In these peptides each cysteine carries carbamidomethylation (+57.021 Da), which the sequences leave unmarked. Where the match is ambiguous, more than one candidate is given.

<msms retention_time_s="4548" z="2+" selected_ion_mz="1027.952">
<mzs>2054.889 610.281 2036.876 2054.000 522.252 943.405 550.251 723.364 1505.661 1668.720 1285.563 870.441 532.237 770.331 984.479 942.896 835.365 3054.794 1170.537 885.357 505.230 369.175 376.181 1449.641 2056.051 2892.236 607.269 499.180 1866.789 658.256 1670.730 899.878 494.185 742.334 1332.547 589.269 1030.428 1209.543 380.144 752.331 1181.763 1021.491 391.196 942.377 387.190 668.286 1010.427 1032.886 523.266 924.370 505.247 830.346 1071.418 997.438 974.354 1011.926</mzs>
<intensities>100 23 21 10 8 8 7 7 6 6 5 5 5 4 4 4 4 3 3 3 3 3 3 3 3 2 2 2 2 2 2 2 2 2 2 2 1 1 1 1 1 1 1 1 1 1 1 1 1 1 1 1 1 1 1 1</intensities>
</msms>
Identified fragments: 369.175 b4-H2O, 376.181 y3, 380.144 SEY internal, 387.190 b4, 499.180 YGYD internal, 505.247 y4-H2O, 522.252 a5, 532.237 b5-H2O, 550.251 b5, 589.269 b6-H2O, 607.269 b6, 610.281 y5, 723.364 y6, 742.334 a7, 752.331 b7-H2O, 770.331 b7, 870.441 y7, 885.357 b8, 924.370 b9-H2O, 942.377 b9, 942.896 y16++, 943.405 y16++ 13C, 984.479 y8, 1071.418 b10, 1170.537 y10, 1285.563 y11, 1332.547 b12, 1505.661 y13, 1668.720 y14, 1866.789 y16-H2O, 2054.889 precursor
Top hit: GISEYGYDGENFLSFDNK [99%]
Calculated mass: 2053.8905 Da
Explained intensity: 76%
Cleavages seen: 12 of 17
Observed mass: 2053.889 Da

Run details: Cleaved with trypsin. MS used: timsTOF Pro.